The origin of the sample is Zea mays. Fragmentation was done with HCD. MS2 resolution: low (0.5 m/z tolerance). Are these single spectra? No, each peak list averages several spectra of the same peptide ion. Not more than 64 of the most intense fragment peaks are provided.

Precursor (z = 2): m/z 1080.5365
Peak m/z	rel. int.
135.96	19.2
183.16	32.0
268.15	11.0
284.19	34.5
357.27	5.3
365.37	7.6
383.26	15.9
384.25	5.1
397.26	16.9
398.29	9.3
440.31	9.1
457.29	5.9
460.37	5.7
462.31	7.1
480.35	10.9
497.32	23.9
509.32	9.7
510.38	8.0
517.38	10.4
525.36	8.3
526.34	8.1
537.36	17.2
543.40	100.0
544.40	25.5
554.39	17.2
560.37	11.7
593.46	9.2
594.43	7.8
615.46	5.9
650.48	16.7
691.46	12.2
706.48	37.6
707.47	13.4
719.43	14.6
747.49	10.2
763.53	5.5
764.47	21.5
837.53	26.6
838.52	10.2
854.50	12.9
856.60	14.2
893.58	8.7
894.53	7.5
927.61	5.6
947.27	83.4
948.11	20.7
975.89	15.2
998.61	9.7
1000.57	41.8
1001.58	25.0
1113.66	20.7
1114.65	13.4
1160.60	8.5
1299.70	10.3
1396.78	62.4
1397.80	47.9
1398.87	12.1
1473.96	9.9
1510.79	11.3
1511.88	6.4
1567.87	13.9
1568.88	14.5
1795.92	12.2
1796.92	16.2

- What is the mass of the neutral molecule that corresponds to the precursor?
  2159.058 Da, obtained as 2 × (m/z − 1.00728).

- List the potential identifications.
  1. PIGPPMGNPWIYMYPEGLK: almost certain

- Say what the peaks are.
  {"a2": 183.16, "b3": 268.15, "b4": 365.37, "b5": 462.31, "y5-H2O": 525.36, "y5": 543.40, "y5 iso1": 544.40, "b6": 593.46, "b7": 650.48, "y6": 706.48, "y6 iso1": 707.47, "b8-NH3": 747.49, "b8": 764.47, "y7": 837.53, "y7 iso1": 838.52, "y16++": 947.27, "y17++": 975.89, "y8": 1000.57, "y8 iso1": 1001.58, "y9": 1113.66, "y9 iso1": 1114.65, "b11": 1160.60, "y10": 1299.70, "y11": 1396.78, "y11 iso1": 1397.80, "y12": 1510.79, "y12 iso1": 1511.88, "y13": 1567.87, "y13 iso1": 1568.88, "y15": 1795.92, "y15 iso1": 1796.92}

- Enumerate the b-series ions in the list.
  b3, b4, b5, b6, b7, b8 and b11.

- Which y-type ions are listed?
  y5, y6, y7, y8, y9, y10, y11, y12, y13, y15, y16 and y17.

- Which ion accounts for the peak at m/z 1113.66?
  m/z 1113.66: y9, the last 9 residues (IYMYPEGLK), charge 1+.